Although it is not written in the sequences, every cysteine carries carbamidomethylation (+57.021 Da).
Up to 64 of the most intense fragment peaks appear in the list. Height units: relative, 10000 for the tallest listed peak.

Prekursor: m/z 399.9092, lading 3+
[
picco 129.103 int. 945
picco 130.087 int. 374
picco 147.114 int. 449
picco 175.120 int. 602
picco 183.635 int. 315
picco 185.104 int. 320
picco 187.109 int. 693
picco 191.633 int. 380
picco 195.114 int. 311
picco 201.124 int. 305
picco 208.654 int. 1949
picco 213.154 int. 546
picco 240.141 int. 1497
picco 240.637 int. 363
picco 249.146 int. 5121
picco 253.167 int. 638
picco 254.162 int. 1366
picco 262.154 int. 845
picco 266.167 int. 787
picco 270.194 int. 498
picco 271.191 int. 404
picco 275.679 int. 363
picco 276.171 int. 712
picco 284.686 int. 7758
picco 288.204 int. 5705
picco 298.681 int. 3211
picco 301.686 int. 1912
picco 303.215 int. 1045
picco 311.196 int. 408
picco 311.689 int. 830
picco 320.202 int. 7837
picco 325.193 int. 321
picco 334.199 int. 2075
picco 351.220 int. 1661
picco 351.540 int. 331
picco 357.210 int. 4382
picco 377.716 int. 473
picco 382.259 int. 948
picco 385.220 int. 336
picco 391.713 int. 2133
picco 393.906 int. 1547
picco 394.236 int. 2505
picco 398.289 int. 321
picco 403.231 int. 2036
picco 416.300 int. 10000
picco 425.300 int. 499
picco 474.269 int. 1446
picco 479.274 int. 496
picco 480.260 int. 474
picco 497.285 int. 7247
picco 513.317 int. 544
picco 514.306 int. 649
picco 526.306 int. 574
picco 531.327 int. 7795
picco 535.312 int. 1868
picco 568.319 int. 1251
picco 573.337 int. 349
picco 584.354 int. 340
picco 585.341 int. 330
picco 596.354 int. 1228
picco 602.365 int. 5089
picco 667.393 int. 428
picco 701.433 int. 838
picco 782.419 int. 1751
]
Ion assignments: 129.10 = y1-H2O | 130.09 = y1-NH3 | 147.11 = y1 | 191.63 = b3++ | 208.65 = y3++ | 240.14 = b4-H2O++ | 249.15 = b4++ | 254.16 = b2 | 266.17 = y4++ | 270.19 = internal IR | 298.68 = b5++ | 301.69 = y5++ | 303.22 = y2 | 325.19 = b6-H2O++ | 334.20 = b6++ | 351.22 = y6++ | 382.26 = b3 | 385.22 = internal DIR | 391.71 = b7++ | 393.91 = precursor-H2O+++ | 394.24 = precursor-NH3+++ | 398.29 = y3-H2O | 416.30 = y3 | 479.27 = b4-H2O | 480.26 = b4-NH3 | 497.29 = b4 | 513.32 = y4-H2O | 526.31 = b9++ | 531.33 = y4 | 584.35 = y5-H2O | 585.34 = y5-NH3 | 596.35 = b5 | 602.37 = y5 | 667.39 = b6 | 701.43 = y6 | 782.42 = b7
Likeliest peptide: PRKDVADIRK, very high
Molecular formula: C51H92N18O15
Calculated mass: 1196.6990 Da
Precursor mass error: +5.7 ppm
Bonds covered: 8 of 9
Protein: tRNA wybutosine-synthesizing protein 5 (TYW5, A2RUC4)
Position in protein: 114-123
Observed mass: 1196.706 Da

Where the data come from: The biological source of the sample is Homo sapiens. Fragmentation technique: HCD.